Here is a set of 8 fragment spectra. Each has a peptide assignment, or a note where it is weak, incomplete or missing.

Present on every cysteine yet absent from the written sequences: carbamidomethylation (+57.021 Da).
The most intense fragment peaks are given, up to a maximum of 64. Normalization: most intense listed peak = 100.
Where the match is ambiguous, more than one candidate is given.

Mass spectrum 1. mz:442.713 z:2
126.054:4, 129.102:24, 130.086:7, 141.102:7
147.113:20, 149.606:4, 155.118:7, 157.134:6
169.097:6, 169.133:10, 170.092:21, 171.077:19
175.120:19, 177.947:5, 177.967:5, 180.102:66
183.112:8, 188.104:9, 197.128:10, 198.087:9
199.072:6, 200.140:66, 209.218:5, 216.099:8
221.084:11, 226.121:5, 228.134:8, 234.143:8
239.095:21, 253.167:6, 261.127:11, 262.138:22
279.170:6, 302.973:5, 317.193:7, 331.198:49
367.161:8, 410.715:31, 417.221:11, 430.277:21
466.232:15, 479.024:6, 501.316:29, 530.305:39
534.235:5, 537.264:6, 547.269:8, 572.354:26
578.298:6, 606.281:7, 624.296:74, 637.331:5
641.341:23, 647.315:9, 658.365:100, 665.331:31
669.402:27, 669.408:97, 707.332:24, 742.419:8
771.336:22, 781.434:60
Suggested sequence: LM[+15.9949]SAGFDK - very likely
Molecular formula: C38H61N9O13S
Explained intensity: 23%
Bonds covered: 6 of 7
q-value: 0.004
Source protein: A-kinase anchor protein 1, mitochondrial (LOC113506974, A0A7E5WYR7)
Species: Trichoplusia ni
Marked peaks:
ion	m/z
y1-H2O	129.102
y1-NH3	130.086
y1	147.113
b2-CH4SO	197.128
b2	261.127
y2	262.138
precursor-CH4SO²⁺	410.715
y4	466.232
y5	537.264
y6-H2O	606.281
y6	624.296
y7-CH4SO	707.332
y7	771.336

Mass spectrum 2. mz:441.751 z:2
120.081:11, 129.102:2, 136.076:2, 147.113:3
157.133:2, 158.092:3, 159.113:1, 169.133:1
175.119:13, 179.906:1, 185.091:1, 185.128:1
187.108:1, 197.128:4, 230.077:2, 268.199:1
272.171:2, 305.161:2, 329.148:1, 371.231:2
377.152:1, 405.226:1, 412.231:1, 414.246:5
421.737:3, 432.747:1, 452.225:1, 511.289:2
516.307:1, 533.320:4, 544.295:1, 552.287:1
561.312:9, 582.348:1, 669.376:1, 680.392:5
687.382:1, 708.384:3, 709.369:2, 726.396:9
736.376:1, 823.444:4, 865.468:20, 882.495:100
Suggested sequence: RGSLFFR - very likely
Molecular formula: C41H63N13O9
Explained intensity: 73%
Bonds covered: 6 of 6
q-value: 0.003
Marked peaks:
ion	m/z
immonium F	120.081
y1-NH3	158.092
y1	175.119
y2-NH3	305.161
b4	414.246
precursor-H2O²⁺	432.747
y3-NH3	452.225
a5	533.320
b5-NH3	544.295
b5	561.312
y4	582.348
y5	669.376
a6	680.392
b6	708.384
y6-NH3	709.369
y6	726.396
precursor	882.495

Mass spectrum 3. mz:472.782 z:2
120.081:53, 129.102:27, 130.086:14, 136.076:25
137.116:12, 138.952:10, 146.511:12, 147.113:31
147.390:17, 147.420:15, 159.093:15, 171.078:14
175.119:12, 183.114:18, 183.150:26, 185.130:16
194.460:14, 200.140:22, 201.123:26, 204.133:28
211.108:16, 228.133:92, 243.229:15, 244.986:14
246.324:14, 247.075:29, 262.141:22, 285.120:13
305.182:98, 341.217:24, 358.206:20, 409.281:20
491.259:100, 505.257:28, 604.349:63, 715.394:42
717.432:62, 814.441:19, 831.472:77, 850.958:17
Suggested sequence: INLLWTGK - near certain
Molecular formula: C45H73N11O11
Explained intensity: 58%
Bonds covered: 7 of 7
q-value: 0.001
Source protein: Zinc finger protein 208-like (LOC113505468, A0A7E5WTW5)
Species: Trichoplusia ni
Marked peaks:
ion	m/z
y1-H2O	129.102
y1-NH3	130.086
y1	147.113
immonium W	159.093
a2	200.140
y2	204.133
b2-NH3	211.108
b2	228.133
y3	305.182
b3	341.217
y4	491.259
y5	604.349
y6	717.432
y7-NH3	814.441
y7	831.472

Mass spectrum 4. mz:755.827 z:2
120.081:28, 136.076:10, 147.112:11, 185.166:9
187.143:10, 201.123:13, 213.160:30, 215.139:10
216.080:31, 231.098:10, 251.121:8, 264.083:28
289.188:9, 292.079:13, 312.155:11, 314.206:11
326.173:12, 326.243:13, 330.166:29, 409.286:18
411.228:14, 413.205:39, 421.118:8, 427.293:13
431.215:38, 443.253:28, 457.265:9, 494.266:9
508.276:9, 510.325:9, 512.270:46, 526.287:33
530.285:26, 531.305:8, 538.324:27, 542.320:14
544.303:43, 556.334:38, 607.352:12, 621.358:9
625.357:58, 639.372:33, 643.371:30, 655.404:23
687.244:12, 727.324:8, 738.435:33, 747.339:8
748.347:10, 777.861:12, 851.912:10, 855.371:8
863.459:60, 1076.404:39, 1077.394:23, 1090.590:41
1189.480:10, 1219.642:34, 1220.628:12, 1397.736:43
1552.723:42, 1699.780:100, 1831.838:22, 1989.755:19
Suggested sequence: no peptide assigned

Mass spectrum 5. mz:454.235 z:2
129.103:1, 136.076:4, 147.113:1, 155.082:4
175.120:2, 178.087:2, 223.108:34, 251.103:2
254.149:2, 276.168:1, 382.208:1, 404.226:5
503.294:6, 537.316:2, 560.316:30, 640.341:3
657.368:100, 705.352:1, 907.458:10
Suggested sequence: SYPGVQTR - near certain
Molecular formula: C39H62N12O13
Explained intensity: 97%
Bonds covered: 6 of 7
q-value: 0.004
Source protein: Isocitrate dehydrogenase [NAD] subunit gamma, mitochondrial-like (LOC113502727, A0A7E5WHI0)
Species: Trichoplusia ni
Marked peaks:
ion	m/z
immonium Y	136.076
int. PG	155.082
y1	175.120
a2	223.108
b2	251.103
int. PGV	254.149
y2	276.168
int. PGVQ	382.208
y3	404.226
y4	503.294
y5	560.316
y6-NH3	640.341
y6	657.368
precursor	907.458

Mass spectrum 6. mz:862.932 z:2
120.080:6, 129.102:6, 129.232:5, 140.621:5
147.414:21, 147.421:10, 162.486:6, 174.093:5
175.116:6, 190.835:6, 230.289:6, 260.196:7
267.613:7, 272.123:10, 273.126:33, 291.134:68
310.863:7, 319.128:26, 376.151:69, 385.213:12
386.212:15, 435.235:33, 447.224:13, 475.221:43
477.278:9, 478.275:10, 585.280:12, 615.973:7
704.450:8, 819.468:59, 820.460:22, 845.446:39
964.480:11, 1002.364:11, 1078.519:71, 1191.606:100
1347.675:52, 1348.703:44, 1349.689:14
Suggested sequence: KCSKCPAVFLTNGSR - long shot
Marked peaks:
ion	m/z
immonium F	120.080
y1	175.116
b9	1078.519
b10	1191.606
y12	1349.689

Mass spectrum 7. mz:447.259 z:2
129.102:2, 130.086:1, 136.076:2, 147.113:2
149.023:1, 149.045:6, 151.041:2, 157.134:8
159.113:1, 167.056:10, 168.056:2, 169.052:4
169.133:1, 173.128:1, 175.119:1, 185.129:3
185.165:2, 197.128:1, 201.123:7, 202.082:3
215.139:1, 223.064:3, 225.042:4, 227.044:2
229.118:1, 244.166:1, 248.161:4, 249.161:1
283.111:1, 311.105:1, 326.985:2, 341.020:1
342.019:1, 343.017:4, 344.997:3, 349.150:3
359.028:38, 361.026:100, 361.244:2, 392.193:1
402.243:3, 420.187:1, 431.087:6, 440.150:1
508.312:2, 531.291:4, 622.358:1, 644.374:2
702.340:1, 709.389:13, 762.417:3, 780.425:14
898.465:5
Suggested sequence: LASNFLTK - near certain
Molecular formula: C41H68N10O12
Explained intensity: 19%
Bonds covered: 7 of 7
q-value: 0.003
Source protein: Tetratricopeptide repeat protein 37 (LOC113507019, A0A7E5WZQ4)
Species: Trichoplusia ni
Marked peaks:
ion	m/z
y1-H2O	129.102
y1-NH3	130.086
y1	147.113
a2	157.134
b2	185.129
a3	244.166
y2	248.161
y3	361.244
y4	508.312
y5	622.358
y6	709.389
y7-H2O	762.417
y7	780.425

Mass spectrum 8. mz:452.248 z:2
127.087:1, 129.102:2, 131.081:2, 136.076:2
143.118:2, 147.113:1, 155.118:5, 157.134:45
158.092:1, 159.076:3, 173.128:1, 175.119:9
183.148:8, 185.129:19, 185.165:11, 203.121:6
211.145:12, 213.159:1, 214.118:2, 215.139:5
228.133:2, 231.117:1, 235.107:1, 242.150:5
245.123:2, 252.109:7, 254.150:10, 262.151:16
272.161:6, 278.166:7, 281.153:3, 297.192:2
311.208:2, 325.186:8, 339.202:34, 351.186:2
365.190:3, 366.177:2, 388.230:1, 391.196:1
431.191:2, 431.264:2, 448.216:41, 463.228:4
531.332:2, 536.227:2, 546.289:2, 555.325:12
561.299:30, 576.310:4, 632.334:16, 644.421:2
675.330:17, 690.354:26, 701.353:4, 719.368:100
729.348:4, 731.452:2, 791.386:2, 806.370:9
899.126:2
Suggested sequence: ALSAIGESR - near certain
Molecular formula: C37H66N12O14
Explained intensity: 60%
Bonds covered: 7 of 8
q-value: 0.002
Source protein: Vacuolar fusion protein CCZ1 homolog isoform X1 (LOC113498658, A0A7E5W212)
Species: Trichoplusia ni
Marked peaks:
ion	m/z
int. SA-CO	131.081
a2	157.134
y1-NH3	158.092
int. SA	159.076
y1	175.119
b2	185.129
int. AIG	242.150
y2-NH3	245.123
b3-H2O	254.150
y2	262.151
b3	272.161
y5²⁺	281.153
b4-H2O	325.186
y7-H2O²⁺	351.186
y3	391.196
y4-NH3	431.191
y4	448.216
y5	561.299
y6	632.334
y7-H2O	701.353
y7	719.368

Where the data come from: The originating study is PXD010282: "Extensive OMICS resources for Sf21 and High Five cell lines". Species in the dataset: Spodoptera frugiperda and Trichoplusia ni. Cleaved with trypsin. The peak lists were processed by MaxQuant, which moves fragments of known charge to their 1+ m/z.